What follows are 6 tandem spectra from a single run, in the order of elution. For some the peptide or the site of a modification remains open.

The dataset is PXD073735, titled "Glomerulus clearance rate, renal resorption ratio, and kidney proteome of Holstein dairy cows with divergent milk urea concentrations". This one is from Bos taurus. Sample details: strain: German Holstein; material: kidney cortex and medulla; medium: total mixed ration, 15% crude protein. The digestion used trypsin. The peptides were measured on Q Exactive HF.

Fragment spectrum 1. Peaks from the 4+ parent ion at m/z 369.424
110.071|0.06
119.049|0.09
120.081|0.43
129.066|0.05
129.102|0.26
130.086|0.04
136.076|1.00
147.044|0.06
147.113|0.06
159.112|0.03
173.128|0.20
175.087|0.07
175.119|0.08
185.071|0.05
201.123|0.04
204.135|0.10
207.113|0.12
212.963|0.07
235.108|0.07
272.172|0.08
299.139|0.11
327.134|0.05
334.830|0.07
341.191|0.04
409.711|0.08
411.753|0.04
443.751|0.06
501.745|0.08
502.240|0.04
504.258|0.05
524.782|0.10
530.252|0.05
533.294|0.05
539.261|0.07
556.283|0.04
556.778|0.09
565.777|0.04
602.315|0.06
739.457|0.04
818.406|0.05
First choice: YYAGW(ox)ADKYHGK
Confidence: fair
Other candidates: none
Peaks accounted for: [(110.071, "Imm-H"), (129.066, "internal AG"), (129.102, "y1-H2O"), (130.086, "y1-NH3"), (136.076, "Imm-Y"), (147.113, "y1"), (204.135, "y2"), (207.113, "internal YA-CO"), (235.108, "internal YA"), (299.139, "a2"), (327.134, "b2"), (341.191, "y3"), (409.711, "y7(2+)"), (501.745, "y8-H2O(2+)"), (502.240, "y8-NH3(2+)"), (504.258, "y4"), (530.252, "y9-H2O(2+)"), (539.261, "y9(2+)"), (565.777, "y10-H2O(2+)")]

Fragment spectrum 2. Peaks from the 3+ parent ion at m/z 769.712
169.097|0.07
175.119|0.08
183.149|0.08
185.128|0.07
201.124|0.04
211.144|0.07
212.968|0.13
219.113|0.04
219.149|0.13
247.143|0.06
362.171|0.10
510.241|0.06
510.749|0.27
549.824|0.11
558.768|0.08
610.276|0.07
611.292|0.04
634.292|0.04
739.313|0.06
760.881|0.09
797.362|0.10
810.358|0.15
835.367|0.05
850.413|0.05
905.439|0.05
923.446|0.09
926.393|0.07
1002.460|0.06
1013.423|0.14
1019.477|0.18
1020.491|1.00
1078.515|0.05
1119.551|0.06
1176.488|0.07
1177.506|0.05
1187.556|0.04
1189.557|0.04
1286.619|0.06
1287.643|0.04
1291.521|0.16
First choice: ALSKDQDFNPAVPLAENFC(pam)R picked at isotope +1
Confidence: firm
Other candidates: none
Source protein: Prothrombin (F2, P00735)
Organism: Bos taurus
Peaks accounted for: [(169.097, "internal PA"), (175.119, "y1"), (183.149, "internal PL-CO"), (185.128, "b2"), (201.124, "internal LS"), (211.144, "internal PL"), (510.241, "b9(2+)"), (510.749, "y8(2+)"), (558.768, "b10(2+)"), (610.276, "y4"), (739.313, "y5"), (810.358, "y6"), (905.439, "b8"), (923.446, "y7"), (1002.460, "b9-NH3"), (1019.477, "b9"), (1020.491, "y8"), (1119.551, "y9"), (1187.556, "b11"), (1286.619, "b12"), (1287.643, "y11")]

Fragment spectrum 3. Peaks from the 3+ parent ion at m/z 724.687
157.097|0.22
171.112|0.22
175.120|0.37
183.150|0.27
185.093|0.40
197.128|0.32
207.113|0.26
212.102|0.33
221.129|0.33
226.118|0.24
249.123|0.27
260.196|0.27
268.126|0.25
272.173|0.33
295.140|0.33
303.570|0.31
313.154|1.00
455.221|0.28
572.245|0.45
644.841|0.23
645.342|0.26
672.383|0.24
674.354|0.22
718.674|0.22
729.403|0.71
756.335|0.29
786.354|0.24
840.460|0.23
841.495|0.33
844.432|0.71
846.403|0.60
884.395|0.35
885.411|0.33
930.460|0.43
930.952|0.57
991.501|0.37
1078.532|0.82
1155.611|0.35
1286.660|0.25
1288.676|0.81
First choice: AGPSPGSW(ox)QPLSFDGGAFHLK
Confidence: tentative
Other candidates: AGPSP(ox)GSWQPLSFDGGAFHLK, speculative
Peaks accounted for under the best match: [(157.097, "internal PS-CO"), (185.093, "internal PS"), (226.118, "b3"), (260.196, "y2"), (295.140, "b4-H2O"), (313.154, "b4"), (572.245, "internal PGSW(ox)Q"), (644.841, "y12(2+)"), (645.342, "y12(2+)+i"), (672.383, "y6"), (718.674, "precursor-H2O(3+)"), (729.403, "y7"), (756.335, "b8"), (844.432, "y8"), (884.395, "b9"), (930.460, "y17(2+)"), (991.501, "y9"), (1078.532, "y10"), (1288.676, "y12")]

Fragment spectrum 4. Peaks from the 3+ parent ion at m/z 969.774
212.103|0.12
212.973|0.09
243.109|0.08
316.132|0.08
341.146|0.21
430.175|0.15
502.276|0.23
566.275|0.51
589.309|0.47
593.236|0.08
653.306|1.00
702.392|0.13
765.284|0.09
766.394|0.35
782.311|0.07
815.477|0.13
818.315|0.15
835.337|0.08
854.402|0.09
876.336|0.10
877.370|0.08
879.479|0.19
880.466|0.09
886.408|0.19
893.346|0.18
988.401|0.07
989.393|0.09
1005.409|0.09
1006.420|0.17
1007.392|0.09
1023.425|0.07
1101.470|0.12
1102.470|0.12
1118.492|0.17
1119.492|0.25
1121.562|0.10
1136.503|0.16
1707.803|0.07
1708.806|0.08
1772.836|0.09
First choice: QNPM(ox)ANYTSIPNEYM(diox)NQLISPFMR
Confidence: speculative
Other candidates: QNPM(ox)ANYTSIPNEYMNQLISPFM(diox)R, speculative
Peaks accounted for under the best match: [(243.109, "b2"), (818.315, "b7-NH3"), (835.337, "b7"), (886.408, "y14(2+)"), (1005.409, "b9-H2O"), (1023.425, "b9"), (1118.492, "b10-H2O"), (1119.492, "b10-NH3"), (1136.503, "b10")]

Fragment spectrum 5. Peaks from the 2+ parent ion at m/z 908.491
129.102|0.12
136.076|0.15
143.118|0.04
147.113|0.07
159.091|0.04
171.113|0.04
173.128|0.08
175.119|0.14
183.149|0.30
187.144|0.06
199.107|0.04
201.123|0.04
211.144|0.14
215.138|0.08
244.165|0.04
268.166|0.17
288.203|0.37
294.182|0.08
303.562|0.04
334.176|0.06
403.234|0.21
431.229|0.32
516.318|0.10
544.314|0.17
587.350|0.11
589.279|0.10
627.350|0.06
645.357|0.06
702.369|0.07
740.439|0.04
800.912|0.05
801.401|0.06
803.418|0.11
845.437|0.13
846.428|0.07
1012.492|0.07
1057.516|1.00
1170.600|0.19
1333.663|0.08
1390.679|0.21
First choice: QRLEMDRQLTLQQR picked at isotope +1
Confidence: tentative
Other candidates: none
Peaks accounted for: [(175.119, "y1"), (431.229, "y3"), (544.314, "y4"), (627.350, "y5-H2O"), (645.357, "y5"), (740.439, "y6-H2O"), (1057.516, "b8"), (1170.600, "b9")]

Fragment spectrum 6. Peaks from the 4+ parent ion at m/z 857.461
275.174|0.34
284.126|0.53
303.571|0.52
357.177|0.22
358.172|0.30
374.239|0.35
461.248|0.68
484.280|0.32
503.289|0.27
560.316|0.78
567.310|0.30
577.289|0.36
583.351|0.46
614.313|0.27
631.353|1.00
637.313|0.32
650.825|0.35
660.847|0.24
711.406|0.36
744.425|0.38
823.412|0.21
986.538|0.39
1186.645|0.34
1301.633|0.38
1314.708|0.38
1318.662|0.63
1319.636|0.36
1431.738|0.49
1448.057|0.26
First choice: YLDLSHNNLTFLPADIGLLQSLQNLAVTANR picked at isotope +2
Confidence: fair
Other candidates: YLDLSHN(deam)NLTFLPADIGLLQSLQNLAVTANR picked at isotope +1, speculative; YLDLSHNN(deam)LTFLPADIGLLQSLQNLAVTANR picked at isotope +1, speculative
Source protein: Volume-regulated anion channel subunit LRRC8A (LRRC8A, Q08E42)
Organism: Bos taurus
Peaks accounted for under the best match: [(284.126, "internal PAD"), (357.177, "internal ADIG"), (461.248, "y4"), (560.316, "y5"), (577.289, "b10-H2O(2+)"), (614.313, "y6-NH3"), (631.353, "y6"), (650.825, "b11-H2O(2+)"), (744.425, "y7"), (986.538, "y9"), (1186.645, "y11"), (1301.633, "b11-NH3"), (1314.708, "y12"), (1318.662, "b11"), (1431.738, "b12")]